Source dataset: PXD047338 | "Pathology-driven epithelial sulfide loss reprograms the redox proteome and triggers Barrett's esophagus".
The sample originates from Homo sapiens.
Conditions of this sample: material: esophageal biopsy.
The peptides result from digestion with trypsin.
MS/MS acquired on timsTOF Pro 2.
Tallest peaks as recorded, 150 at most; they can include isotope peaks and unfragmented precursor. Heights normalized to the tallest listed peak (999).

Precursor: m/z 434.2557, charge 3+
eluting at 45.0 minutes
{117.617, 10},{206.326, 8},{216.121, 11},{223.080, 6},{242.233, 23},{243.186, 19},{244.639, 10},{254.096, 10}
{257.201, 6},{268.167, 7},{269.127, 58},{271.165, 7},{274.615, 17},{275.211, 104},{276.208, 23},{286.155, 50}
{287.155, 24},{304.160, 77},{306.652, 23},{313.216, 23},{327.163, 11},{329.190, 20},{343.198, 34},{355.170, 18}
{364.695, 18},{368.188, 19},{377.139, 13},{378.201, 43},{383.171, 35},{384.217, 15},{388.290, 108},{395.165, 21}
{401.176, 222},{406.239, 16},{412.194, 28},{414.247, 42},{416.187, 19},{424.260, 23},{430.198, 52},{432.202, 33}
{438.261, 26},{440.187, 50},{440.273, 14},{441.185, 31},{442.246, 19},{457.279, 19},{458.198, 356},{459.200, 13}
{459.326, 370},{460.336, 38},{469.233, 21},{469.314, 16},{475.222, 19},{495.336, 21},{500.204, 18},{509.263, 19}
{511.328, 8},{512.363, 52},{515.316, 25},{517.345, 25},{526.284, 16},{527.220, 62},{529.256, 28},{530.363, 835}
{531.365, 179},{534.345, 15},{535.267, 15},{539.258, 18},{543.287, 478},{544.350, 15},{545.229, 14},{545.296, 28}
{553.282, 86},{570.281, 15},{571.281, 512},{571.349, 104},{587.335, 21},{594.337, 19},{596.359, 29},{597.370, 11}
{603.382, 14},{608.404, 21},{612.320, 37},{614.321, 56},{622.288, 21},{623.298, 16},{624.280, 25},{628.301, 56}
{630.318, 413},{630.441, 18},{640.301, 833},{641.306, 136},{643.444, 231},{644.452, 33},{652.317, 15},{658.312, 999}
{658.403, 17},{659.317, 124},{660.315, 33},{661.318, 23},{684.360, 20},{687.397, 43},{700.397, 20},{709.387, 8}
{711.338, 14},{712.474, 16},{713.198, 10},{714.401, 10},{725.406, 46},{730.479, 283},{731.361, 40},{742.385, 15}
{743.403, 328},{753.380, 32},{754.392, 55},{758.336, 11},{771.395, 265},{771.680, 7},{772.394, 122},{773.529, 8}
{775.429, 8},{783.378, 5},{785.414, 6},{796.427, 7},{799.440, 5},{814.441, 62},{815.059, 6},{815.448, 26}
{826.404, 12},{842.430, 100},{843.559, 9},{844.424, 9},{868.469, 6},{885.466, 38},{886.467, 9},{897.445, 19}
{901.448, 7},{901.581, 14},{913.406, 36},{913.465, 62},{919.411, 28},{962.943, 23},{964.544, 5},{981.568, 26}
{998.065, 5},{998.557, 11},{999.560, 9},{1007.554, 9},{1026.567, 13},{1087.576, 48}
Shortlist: {"ERN[Deamidated]GLSLAALKK": "almost certain"}
Explained intensity: 72%
Bond coverage: 7 of 11
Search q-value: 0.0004
From protein: Histone H1.5 (H1-5, P16401)
Location: 56-67
Species: Homo sapiens
Precursor neutral mass: 1299.745 Da
Order not shown by the fragments: E1-N3, L10-K12
Peak assignments:
| m/z | ion |
|---|---|
| 343.20 | int. SLAA |
| 388.29 | y_3 |
| 401.18 | b_3 |
| 440.19 | b_4-H2O |
| 458.20 | b_4 |
| 459.20 | b_4 isotope |
| 459.33 | y_4 |
| 530.36 | y_5 |
| 531.37 | y_5 isotope |
| 543.29 | a_5 |
| 571.28 | b_5 |
| 630.32 | a_6 |
| 640.30 | b_6-H2O |
| 641.31 | b_6-H2O isotope |
| 643.44 | y_6 |
| 644.45 | y_6 isotope |
| 658.31 | b_6 |
| 659.32 | b_6 isotope |
| 660.32 | b_6 2nd isotope |
| 661.32 | b_6 3rd isotope |
| 712.47 | y_7-H2O |
| 730.48 | y_7 |
| 743.40 | a_7 |
| 753.38 | b_7-H2O |
| 771.40 | b_7 |
| 772.39 | b_7 isotope |
| 814.44 | a_8 |
| 815.45 | a_8 isotope |
| 842.43 | b_8 |
| 843.56 | y_8 |
| 913.47 | b_9 |